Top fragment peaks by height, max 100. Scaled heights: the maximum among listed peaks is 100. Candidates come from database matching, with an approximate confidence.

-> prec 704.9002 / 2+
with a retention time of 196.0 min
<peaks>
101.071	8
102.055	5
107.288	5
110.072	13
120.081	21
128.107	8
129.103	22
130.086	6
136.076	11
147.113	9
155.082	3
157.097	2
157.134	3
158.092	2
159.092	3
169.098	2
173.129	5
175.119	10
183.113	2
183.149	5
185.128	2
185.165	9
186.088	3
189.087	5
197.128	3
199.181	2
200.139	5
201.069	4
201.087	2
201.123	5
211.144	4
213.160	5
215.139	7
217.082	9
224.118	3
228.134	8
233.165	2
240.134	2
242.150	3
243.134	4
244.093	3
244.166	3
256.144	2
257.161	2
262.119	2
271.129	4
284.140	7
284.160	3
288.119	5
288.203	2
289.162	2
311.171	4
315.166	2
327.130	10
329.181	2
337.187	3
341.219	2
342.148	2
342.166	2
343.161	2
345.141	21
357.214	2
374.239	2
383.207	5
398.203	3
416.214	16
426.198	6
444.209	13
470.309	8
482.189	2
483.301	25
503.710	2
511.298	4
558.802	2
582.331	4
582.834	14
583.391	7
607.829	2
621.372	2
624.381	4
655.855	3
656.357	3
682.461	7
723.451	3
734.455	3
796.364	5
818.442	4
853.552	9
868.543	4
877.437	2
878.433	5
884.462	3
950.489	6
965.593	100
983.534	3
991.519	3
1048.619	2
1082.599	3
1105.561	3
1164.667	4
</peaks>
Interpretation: TDAGVPWVLPVVR
Confidence: firm
Formula: C66H105N17O17; Monoisotopic mass: 1407.7874 Da; Mass error: -1.1 ppm; Intensity explained: 44%; Bond coverage: 9 of 12; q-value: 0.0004; Protein: Aspartate aminotransferase, cytoplasmic (Got1, Q8IHB4); Residues: 72-84; Protein's organism: Drosophila melanogaster; Neutral mass: 1407.786 Da; Order not shown by the fragments: T1-D2, P10-V12
Explained peaks: y1-NH3 at 158.092; immonium W at 159.092; y1 at 175.119; a2 at 189.087; b2 at 217.082; internal-AGV at 228.134; internal-DAG at 244.093; y2-NH3 at 257.161; b3 at 288.119; b4-H2O at 327.130; internal-DAGV at 343.161; b4 at 345.141; internal-VPW at 383.207; a5 at 416.214; b5-H2O at 426.198; b5 at 444.209; y4 at 470.309; y8++ at 483.301; y5 at 583.391; y6 at 682.461; y7 at 868.543; y8 at 965.593

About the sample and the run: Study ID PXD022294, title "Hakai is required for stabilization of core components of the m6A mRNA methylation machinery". Organism: Drosophila melanogaster. Conditions of this sample: strain: S2R+; material: cells; genotype: control knockdown (lacZ dsRNA). Digestion of the proteins employed trypsin. Which instrument and fragmentation? Q Exactive Plus and HCD.